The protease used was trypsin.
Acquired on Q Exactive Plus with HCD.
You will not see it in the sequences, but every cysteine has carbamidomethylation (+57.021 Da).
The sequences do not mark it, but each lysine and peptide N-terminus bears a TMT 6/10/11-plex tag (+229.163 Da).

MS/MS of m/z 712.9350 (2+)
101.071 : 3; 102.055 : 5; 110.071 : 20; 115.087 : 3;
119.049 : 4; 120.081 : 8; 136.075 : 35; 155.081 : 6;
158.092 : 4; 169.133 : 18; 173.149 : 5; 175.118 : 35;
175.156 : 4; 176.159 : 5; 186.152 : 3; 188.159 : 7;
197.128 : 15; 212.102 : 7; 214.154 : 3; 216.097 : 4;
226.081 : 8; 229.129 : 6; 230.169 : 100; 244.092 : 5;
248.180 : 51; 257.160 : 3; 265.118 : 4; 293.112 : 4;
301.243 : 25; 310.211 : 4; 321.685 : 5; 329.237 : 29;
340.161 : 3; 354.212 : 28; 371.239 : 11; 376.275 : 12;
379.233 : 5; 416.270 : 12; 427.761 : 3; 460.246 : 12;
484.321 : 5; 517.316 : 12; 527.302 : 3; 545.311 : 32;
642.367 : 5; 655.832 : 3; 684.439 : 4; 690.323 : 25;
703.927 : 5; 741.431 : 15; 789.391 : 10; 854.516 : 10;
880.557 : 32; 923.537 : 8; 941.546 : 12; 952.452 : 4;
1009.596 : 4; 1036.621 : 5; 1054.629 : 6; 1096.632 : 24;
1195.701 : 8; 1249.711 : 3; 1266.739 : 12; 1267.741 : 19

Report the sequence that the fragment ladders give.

The precursor appears at m/z 712.9350 with charge 2+; its neutral mass is 1423.855 Da.

y series, read from the C-terminus, starting from water plus a proton (19.018):
y1 175.118: +156.100 = R
y3 371.239: +196.121 = a gap, perhaps P + V
y4 484.321: +113.082 = L/I
y6 684.439: +200.118 = a gap, perhaps L/I + S, or T + V
y8 880.557: +196.118 = a gap, perhaps P + V
y9 1009.596: +129.039 = E
y10 1096.632: +87.036 = S
The whole peptide (MH+) lies 328.23 above the last y ion, matching V with the terminal +229.16

b ions, from the N-terminus, starting at a proton (1.007):
b1 329.237: +328.230 = V with the terminal +229.16
b2 416.270: +87.033 = S
b3 545.311: +129.041 = E
b4 642.367: +97.056 = P
b5 741.431: +99.064 = V
b6 854.516: +113.085 = L/I
b7 941.546: +87.030 = S
b8 1054.629: +113.083 = L/I
Subtract the last b ion from the whole peptide (MH+, less water): 352.22 = an open gap

Putting the steps together: VSEPVLSL<196.121>R. This is not a full sequence. Leu and Ile weigh the same, so both are written L.

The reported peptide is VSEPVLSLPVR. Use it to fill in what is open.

Gap 196.121 -> PV (196.121)
The whole peptide comes to 1423.860 Da, against 1423.855 measured.

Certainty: 0.99
Fragment assignments: 102.055 is immonium E, 158.092 is y1-NH3, 169.133 is int PV-CO, 175.118 is y1, 197.128 is int PV, 230.169 is whole tag, 257.160 is y2-NH3, 301.243 is a1, 310.211 is int PVL, 329.237 is b1, 354.212 is y3-NH3, 371.239 is y3, 416.270 is b2, 484.321 is y4, 517.316 is a3, 527.302 is b3-H2O, 545.311 is b3, 642.367 is b4, 684.439 is y6, 703.927 is precursor-H2O 2+, 741.431 is b5, 854.516 is b6, 880.557 is y8, 923.537 is b7-H2O, 941.546 is b7, 1009.596 is y9, 1036.621 is b8-H2O, 1054.629 is b8, 1096.632 is y10